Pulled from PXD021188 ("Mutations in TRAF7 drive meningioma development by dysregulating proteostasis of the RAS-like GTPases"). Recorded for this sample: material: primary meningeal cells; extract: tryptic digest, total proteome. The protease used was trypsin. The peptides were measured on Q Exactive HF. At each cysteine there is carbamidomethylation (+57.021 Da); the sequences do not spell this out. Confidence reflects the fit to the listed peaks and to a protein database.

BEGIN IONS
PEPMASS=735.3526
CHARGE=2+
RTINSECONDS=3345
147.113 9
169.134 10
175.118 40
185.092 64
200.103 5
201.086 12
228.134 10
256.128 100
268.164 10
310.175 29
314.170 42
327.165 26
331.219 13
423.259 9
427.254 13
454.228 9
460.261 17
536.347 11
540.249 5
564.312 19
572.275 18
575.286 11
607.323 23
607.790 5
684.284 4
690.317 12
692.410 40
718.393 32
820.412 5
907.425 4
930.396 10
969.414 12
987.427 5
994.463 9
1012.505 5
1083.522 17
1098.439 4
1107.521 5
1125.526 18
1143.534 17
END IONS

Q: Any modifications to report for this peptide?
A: Yes, it bears acetylation on the N-terminus.

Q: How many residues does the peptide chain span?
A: 14 residues in total.

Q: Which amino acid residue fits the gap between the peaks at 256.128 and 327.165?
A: The gap amounts to 71.037; the matching residue is alanine (A) at residue mass 71.037.

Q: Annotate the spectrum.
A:
  175.118 y1+
  331.219 y2+
  460.261 y3+
  575.286 y4+
  690.317 y5+
  1143.534 y10+
  572.275 y10++
  607.790 y11++
  185.092 b2+
  256.128 b3+
  327.165 b4+
  930.396 y8-NH3+
  1125.526 y10-H2O+
  228.134 a3+
  268.164 internal APV
  454.228 internal PVAAD

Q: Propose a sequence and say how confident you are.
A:
* [Acetyl]-AAAAPVAADDDERR: 0.99

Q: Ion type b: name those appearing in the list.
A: b2, b3 and b4.

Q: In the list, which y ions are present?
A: y1, y2, y3, y4, y5, y10 and y11.

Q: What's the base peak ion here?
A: The ion b3+ gives the peak at m/z 256.128; it corresponds to the first 3 residues (AAA), charge 1+.

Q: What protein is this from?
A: Rab GTPase-binding effector protein 2 (RABEP2, Q9H5N1), residues 2 to 15.